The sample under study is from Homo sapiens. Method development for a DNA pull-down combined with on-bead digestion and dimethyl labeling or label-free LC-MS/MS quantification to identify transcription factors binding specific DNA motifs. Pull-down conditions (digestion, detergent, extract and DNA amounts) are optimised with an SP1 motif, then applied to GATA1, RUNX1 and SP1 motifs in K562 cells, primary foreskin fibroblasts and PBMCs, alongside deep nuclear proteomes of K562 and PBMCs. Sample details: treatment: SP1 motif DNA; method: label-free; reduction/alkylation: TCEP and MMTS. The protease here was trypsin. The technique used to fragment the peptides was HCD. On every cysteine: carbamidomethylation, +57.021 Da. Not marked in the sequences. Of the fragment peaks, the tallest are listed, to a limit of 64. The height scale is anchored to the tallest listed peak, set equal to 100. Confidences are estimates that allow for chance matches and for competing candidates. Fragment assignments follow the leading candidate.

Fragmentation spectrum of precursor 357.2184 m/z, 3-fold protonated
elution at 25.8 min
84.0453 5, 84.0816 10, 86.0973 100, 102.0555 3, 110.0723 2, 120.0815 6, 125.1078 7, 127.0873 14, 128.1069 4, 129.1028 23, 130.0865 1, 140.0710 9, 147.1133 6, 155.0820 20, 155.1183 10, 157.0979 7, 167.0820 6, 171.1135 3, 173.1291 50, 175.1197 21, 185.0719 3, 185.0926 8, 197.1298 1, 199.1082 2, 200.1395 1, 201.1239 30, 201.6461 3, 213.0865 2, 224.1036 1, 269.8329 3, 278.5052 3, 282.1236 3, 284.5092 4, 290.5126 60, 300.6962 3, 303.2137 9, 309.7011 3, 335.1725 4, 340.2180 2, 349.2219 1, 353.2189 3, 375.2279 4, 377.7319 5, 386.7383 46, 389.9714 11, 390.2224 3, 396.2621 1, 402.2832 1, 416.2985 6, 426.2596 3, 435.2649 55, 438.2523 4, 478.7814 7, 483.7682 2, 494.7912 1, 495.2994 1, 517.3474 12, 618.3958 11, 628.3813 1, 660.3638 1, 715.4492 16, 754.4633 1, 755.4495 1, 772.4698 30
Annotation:
- 86.10: imm L/I
- 290.51: y8+++
- 435.26: y8++
- 173.13: a2
- 386.74: y7++
- 772.47: y7
- 201.12: b2
- 175.12: y1
- 155.08: PG internal
- 715.45: y6
- 127.09: PG-CO internal
- 517.35: y4
- 618.40: y5
- 84.08: imm K-NH3
- 303.21: y2
- 185.09: SP internal
- 478.78: y9++
- 157.10: SP-CO internal
- 416.30: y3
- 167.08: SP-H2O internal
- 377.73: y7-H2O++
- 426.26: y8-H2O++
- 171.11: PT-CO internal
- 309.70: y5++
- 300.70: y5-H2O++
- 199.11: PT internal
- 349.22: y6-H2O++
- 200.14: y3-NH3++
- 754.46: y7-H2O
- 755.45: y7-NH3
Peptide call: LSPGPTTLKR
Estimated probability: 99%
Other possibilities: none close
PTMs: none | Precursor error: +3.9 ppm | Bond coverage: 9 of 9 | Observed mass: 1068.633 Da | Order taken from the database: none